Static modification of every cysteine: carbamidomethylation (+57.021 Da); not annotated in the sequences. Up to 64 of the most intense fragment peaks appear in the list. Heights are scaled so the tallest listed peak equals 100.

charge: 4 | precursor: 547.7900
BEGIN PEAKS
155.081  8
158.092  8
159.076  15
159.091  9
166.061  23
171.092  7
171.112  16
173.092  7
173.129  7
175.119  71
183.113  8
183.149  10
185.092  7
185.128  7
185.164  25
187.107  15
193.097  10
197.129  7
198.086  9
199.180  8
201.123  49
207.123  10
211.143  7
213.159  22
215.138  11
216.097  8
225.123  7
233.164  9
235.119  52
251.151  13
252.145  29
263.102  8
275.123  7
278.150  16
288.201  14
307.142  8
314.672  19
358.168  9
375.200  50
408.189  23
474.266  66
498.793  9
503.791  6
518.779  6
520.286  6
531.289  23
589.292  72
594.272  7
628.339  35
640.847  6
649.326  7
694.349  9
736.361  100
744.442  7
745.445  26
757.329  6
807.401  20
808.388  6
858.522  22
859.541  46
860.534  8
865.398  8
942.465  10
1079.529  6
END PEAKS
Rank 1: LRKDDPLTNLNTAFDVAER (highly likely)
Precursor mass error: +1.1 ppm
Backbone bonds with an ion: 8 of 18
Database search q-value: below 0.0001
Protein match: Alpha-actinin-1 (Actn1, Q7TPR4)
Taxon: Mus musculus
Residues whose order the peaks leave open: L1-D5, P6-N11, A17-E18
Fragment assignments: [(158.092, "y1-NH3"), (175.119, "y1"), (314.672, "b5 2+"), (358.168, "y3-NH3"), (375.200, "y3"), (474.266, "y4"), (589.292, "y5"), (628.339, "b5"), (640.847, "b11 2+"), (736.361, "y6"), (807.401, "y7")]

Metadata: Derived from Mus musculus. Sample details: material: whole brain lysate immunoprecipitate; treatment: anti-Gαo IP, GTPγS; dose: 100 µM nucleotide; extract: gel plug in-gel tryptic digest. Peptides were generated by digestion with trypsin. Instrument = Q Exactive Plus.